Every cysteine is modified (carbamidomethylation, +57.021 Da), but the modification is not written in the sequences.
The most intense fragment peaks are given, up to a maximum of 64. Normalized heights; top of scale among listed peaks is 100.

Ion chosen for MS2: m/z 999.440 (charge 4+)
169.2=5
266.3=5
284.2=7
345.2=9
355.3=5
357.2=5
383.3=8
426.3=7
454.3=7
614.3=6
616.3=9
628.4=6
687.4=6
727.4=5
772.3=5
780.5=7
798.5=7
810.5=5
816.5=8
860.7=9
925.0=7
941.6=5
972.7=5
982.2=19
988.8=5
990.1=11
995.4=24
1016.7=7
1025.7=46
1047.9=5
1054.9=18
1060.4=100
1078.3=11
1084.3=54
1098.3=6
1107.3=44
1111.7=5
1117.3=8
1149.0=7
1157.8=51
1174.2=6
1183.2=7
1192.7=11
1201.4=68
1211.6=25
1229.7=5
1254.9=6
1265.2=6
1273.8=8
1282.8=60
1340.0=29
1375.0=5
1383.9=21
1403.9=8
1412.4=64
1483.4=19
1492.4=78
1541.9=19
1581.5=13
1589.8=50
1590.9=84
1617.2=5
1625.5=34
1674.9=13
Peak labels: [(345.2, "b3-H2O"), (727.4, "b7-H2O"), (772.3, "y18³⁺"), (780.5, "y12²⁺"), (816.5, "b8"), (860.7, "y13²⁺"), (925.0, "y14²⁺"), (982.2, "y15²⁺"), (1025.7, "y16²⁺"), (1054.9, "y26-H2O³⁺ or y26-NH3³⁺"), (1060.4, "y8"), (1078.3, "y27-H2O³⁺"), (1084.3, "y27³⁺"), (1107.3, "y17²⁺"), (1117.3, "y28³⁺"), (1157.8, "y18²⁺"), (1201.4, "y19²⁺"), (1211.6, "b12-H2O or y31³⁺"), (1229.7, "b12"), (1282.8, "y20²⁺"), (1340.0, "y21²⁺ or b24²⁺"), (1383.9, "y22²⁺"), (1403.9, "b25²⁺ or y23-NH3²⁺"), (1412.4, "y23²⁺"), (1483.4, "y24-H2O²⁺"), (1492.4, "y24²⁺"), (1541.9, "y25²⁺"), (1581.5, "y26-H2O²⁺"), (1625.5, "y27²⁺"), (1674.9, "y28²⁺")]
Ranking: {"TTCPSVVAPVCGSDYSTYSNECELEKAQCNQQRR": "99%"}
Share of listed intensity explained: 71% | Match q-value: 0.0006 | Protein: Agrin (AGRN, A0A6J0SNG6) | Neutral mass: 3993.731 Da

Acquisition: The sample was taken from Pogona vitticeps. Digest: trypsin. For these measurements the instrument was Orbitrap Fusion Lumos. Fragments were measured at unit resolution, so match them within 0.5 m/z.